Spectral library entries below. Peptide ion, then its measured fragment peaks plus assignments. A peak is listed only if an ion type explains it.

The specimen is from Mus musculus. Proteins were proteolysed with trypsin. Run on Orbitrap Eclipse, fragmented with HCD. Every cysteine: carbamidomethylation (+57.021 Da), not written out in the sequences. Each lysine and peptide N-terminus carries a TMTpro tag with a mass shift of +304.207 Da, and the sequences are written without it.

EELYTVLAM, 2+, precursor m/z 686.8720
136.076=43[imm(Y)] 150.058=11[y1]
221.095=7[y2] 305.214=10[intact tag]
434.256=17[b1] 535.304=10[a2]
563.300=79[b2] 648.388=12[a3]
676.383=100[b3] 839.446=57[b4]
922.484=95[b5-H2O] 940.494=58[b5]
1021.551=14[b6-H2O] 1039.565=13[b6]
Reliability: near certain, 99%

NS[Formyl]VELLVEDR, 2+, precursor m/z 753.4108
158.093=11[y1-NH3] 175.119=100[y1]
273.120=12[y2-NH3] 290.146=54[y2]
305.215=10[intact tag] 402.162=6[y3-NH3]
419.189=9[y3] 419.258=14[b1]
518.257=10[y4] 534.285=13[b2]
605.357=7[a3] 631.340=9[y5]
633.354=15[b3] 734.401=7[a4]
744.425=33[y6] 744.898=9[parent-NH3++]
762.396=78[b4] 847.484=7[a5]
873.469=8[y7] 875.479=65[b5]
972.536=10[y8] 988.563=41[b6]
1087.560=9[y9] 1087.633=15[b7]
1216.672=11[b8]
Reliability: very likely, 90%